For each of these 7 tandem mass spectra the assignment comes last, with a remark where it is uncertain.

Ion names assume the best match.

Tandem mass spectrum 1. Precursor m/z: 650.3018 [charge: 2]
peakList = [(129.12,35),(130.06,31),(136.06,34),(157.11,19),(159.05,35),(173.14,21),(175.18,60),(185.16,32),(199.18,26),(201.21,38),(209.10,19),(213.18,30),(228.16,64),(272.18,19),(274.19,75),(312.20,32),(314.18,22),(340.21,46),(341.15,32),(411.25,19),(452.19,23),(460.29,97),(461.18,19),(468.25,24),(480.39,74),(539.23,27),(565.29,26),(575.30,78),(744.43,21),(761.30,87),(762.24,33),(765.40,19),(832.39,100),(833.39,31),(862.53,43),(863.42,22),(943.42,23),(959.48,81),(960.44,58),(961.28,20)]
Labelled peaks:
175.18,y1 +R
274.19,y2 +V
460.29,y4 +GE
575.30,y5 +D
761.30,y6 +W
832.39,y7 +A
960.44,y8 +Q
340.21,b3 +[Ammonia-loss]-QEV
468.25,b4 +Q
539.23,b5 +A
157.11,y1-H2O
744.43,y6-NH3
943.42,y8-NH3
213.18,a2
312.20,a3
159.05,immonium W
461.18,y4+i
762.24,y6+i
833.39,y7+i
961.28,y8+i
Ranking:
- [Ammonia-loss]-QEVQAWDGEVR - 99%
Formula: C56H82N16O20
Mass error: -0.1 ppm

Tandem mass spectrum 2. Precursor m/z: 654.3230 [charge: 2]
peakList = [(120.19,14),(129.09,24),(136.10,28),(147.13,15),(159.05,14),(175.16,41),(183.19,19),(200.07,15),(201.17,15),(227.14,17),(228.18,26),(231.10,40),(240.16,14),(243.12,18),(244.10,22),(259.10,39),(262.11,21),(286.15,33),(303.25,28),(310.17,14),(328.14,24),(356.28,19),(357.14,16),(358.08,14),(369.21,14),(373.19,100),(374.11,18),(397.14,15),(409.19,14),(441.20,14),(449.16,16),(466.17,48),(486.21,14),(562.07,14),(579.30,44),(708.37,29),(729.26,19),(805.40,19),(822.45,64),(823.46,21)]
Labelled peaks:
175.16,y1 +R
303.25,y2 +Q
466.17,y3 +Y
579.30,y4 +L
708.37,y5 +E
822.45,y6 +N
259.10,b2 +[Dehydrated]-EF
373.19,b3 +N
486.21,b4 +L
729.26,b6 +NE
286.15,y2-NH3
805.40,y6-NH3
231.10,a2
120.19,immonium F
136.10,immonium Y
374.11,b3+i
823.46,y6+i
Ranking:
- [Dehydrated]-EFNLNELYQR - 99%
Formula: C59H86N16O18
Mass error: +0.6 ppm

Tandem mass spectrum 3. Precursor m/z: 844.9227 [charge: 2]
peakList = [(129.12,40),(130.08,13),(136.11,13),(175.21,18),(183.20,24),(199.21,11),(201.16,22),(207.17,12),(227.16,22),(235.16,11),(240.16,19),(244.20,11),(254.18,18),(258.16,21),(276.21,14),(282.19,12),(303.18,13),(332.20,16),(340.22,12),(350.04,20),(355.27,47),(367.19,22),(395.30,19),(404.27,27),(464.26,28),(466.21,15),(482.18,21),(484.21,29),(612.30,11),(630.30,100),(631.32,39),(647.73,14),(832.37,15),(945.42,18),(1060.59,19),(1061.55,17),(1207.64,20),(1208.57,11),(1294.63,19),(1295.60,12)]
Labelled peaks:
276.21,y2 +EK
404.27,y3 +K
630.30,y5 +PE
832.37,y7 +SD
945.42,y8 +L
1060.59,y9 +D
1207.64,y10 +F
1294.63,y11 +S
282.19,b3 +[Ammonia-loss]-QGI
395.30,b4 +L
482.18,b5 +S
129.12,y1-H2O
258.16,y2-H2O
464.26,b5-H2O
612.30,b6-NH3
254.18,a3
367.19,a4
631.32,y5+i
1208.57,y10+i
1295.60,y11+i
Ranking:
- [Ammonia-loss]-QGILSFDLSDPEKEK - 99%
Formula: C75H117N17O27
Mass error: +0.2 ppm

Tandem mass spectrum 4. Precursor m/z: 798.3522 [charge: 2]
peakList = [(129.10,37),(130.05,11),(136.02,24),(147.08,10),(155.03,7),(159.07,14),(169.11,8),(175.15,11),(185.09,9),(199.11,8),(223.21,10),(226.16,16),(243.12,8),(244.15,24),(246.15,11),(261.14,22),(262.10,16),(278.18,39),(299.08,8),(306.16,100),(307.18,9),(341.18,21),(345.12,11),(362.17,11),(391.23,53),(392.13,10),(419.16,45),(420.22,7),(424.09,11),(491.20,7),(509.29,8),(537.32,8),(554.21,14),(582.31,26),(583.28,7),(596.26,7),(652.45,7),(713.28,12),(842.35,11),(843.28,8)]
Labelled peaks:
147.08,y1 +K
261.14,y2 +N
362.17,y3 +T
509.29,y4 +F
169.11,b2 +[Ammonia-loss]-QG
306.16,b3 +H
419.16,b4 +I
582.31,b5 +Y
713.28,b6 +M
842.35,b7 +E
129.10,y1-H2O
243.12,y2-H2O
244.15,y2-NH3
345.12,y3-NH3
491.20,y4-H2O
278.18,a3
391.23,a4
554.21,a5
136.02,immonium Y
420.22,b4+i
583.28,b5+i
Ranking:
- [Ammonia-loss]-QGHIYMEMNFTNK - 99%
Formula: C70H102N18O21S2
Mass error: -0.6 ppm

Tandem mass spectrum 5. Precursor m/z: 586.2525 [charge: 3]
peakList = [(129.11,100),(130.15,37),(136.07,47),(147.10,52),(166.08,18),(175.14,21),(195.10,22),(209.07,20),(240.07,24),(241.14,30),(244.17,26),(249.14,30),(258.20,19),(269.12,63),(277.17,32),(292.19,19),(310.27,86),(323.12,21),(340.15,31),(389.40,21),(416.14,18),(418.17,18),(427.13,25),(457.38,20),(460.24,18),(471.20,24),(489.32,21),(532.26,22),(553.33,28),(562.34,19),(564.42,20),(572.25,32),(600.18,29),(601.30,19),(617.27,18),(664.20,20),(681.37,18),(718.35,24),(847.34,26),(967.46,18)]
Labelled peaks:
147.10,y1 +K
553.33,y4 +M[Oxidation]QM
277.17,y4^2
681.37,y5 +Q
269.12,b2 +MH
340.15,b3 +A
427.13,b4 +S
718.35,b6 +YQ
847.34,b7 +E
129.11,y1-H2O
664.20,y5-NH3
572.25,b5-H2O
241.14,a2
136.07,immonium Y
Ranking:
- MHASYQETQQM[Oxidation]QMK - 75%
- MHASYQETQQMQM[Oxidation]K - 20%

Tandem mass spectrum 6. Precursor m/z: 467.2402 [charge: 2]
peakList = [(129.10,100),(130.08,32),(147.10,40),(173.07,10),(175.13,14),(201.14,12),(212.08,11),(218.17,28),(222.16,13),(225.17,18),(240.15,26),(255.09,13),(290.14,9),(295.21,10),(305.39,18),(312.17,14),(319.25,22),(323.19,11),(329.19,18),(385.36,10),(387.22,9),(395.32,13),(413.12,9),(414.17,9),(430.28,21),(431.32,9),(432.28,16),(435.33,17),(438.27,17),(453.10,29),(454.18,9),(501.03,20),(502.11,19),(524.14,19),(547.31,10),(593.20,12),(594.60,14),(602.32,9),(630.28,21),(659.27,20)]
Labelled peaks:
147.10,y1 +K
218.17,y2 +A
319.25,y3 +T
432.28,y4 +L
547.31,y5 +D
240.15,b2 +[Dehydrated]-EK
387.22,b3 +M[Oxidation]
129.10,y1-H2O
201.14,y2-NH3
222.16,b2-H2O
212.08,a2
Ranking:
- [Dehydrated]-EKM[Oxidation]DLTAK - 99%
Formula: C39H68N10O14S
Mass error: +2.3 ppm

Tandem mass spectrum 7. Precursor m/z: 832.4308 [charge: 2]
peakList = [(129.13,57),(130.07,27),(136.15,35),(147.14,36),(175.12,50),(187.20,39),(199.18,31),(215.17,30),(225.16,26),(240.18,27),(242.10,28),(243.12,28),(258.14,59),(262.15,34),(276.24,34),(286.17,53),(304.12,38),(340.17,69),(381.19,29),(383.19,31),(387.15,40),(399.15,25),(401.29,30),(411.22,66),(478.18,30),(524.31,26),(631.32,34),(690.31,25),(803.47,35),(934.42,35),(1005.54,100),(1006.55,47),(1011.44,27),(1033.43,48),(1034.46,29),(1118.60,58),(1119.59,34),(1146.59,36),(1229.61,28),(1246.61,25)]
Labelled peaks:
147.14,y1 +K
276.24,y2 +E
631.32,y5 +LLE
1011.44,y9
225.16,b2 +[Ammonia-loss]-QL
340.17,b3 +D
411.22,b4 +A
524.31,b5 +L
934.42,b9
1033.43,b10 +V
1146.59,b11 +L
129.13,y1-H2O
383.19,a4
1034.46,b10+i
Ranking:
- [Ammonia-loss]-QLDALEHSGVLLEEK - 99%
Formula: C73H118N18O26
Mass error: +0.3 ppm

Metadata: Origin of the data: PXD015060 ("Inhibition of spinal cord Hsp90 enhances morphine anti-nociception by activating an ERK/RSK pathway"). organism=Mus musculus. Spectra from Orbitrap Fusion Lumos. Fragments were measured at unit resolution, so match them within 0.5 m/z.